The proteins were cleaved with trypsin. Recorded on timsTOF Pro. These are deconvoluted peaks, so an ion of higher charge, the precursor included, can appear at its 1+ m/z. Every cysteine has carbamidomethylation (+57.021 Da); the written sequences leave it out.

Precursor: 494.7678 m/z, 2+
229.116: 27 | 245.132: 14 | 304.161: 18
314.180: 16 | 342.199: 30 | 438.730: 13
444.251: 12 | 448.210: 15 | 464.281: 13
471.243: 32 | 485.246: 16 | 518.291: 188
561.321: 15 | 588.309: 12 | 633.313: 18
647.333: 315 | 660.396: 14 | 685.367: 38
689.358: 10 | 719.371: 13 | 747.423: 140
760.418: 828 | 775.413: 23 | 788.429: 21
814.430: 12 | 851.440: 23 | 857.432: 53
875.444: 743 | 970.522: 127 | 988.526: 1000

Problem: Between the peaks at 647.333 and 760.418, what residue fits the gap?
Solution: The separation is 113.085, consistent with leucine or isoleucine (L/I) at residue mass 113.084.

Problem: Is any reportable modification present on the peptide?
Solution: Yes. Present: hydroxyisobutyrylation on K5.

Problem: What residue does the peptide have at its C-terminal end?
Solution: Arginine (R)

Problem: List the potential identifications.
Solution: IDLEK[+86.0368]ER
Estimated probability: 90%
Other candidates: -

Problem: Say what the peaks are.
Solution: 229.12 is b2, 304.16 is y2, 342.20 is b3, 471.24 is b4, 518.29 is y3, 647.33 is y4, 685.37 is b5, 760.42 is y5, 857.43 is y6-H2O, 875.44 is y6, 988.53 is p

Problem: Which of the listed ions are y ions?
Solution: y2, y3, y4, y5 and y6.

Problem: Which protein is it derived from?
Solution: Ras-related protein Rab-21 (Rab21, P35282), residues 132 to 138.

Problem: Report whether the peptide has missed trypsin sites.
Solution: Count: 0.